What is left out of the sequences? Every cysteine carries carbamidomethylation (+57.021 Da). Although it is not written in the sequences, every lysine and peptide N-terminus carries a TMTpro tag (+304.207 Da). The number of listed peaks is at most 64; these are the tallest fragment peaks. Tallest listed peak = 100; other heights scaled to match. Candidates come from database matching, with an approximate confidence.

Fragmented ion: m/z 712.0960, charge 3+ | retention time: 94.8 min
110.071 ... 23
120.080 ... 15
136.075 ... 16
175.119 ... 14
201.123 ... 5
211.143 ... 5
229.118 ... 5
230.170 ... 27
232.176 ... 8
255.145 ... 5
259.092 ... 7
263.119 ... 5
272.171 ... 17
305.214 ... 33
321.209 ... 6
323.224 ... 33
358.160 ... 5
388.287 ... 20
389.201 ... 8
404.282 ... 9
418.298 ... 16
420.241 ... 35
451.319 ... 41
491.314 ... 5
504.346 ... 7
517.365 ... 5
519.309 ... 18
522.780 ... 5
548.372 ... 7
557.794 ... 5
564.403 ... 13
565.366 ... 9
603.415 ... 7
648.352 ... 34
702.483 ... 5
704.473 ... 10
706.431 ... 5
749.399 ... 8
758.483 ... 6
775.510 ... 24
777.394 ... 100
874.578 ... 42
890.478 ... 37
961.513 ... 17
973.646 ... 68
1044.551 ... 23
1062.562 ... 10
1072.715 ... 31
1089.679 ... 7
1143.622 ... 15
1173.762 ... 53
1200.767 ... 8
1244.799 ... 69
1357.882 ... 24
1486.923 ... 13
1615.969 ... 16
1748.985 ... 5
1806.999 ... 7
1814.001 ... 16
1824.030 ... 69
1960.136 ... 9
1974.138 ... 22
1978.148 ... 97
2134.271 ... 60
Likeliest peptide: DVEEIATVVVAKPR (99%)
PTMs: only the fixed ones
Elemental formula: C83[13C]14H166N20[15N]4O28
Error: +0.3 ppm
Explained intensity: 61%
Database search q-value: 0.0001
From protein: Protein LLP homolog (Llph, Q9D945)
Organism: Mus musculus
Precursor neutral mass: 2133.266 Da
Annotated peaks: y1 at 175.12, int TV at 201.12, int VE at 229.12, y2-NH3 at 255.15, int EE at 259.09, y2 at 272.17, whole tag at 305.21, int VEE at 358.16, b1 at 420.24, a2 at 491.31, int AK at 504.35, b2 at 519.31, int VAK at 603.42, b3 at 648.35, int VVAK at 702.48, y3 at 704.47, a4 at 749.40, y4-NH3 at 758.48, y4 at 775.51, b4 at 777.39, y5 at 874.58, b5 at 890.48, b6 at 961.51, y6 at 973.65, b7-H2O at 1044.55, b7 at 1062.56, y7 at 1072.72, b8-H2O at 1143.62, y8 at 1173.76, y9 at 1244.80, y10 at 1357.88, y11 at 1486.92, y12 at 1615.97, prec at 2134.27

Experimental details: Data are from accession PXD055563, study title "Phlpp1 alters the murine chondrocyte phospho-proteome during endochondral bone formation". This one is from Mus musculus. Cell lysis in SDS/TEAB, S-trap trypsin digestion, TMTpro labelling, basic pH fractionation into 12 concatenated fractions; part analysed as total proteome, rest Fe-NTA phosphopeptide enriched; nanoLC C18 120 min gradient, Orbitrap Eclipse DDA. Experimental condition: material: chondrocytes; extract: total protein (unenriched); fraction: 07. Enzyme: trypsin.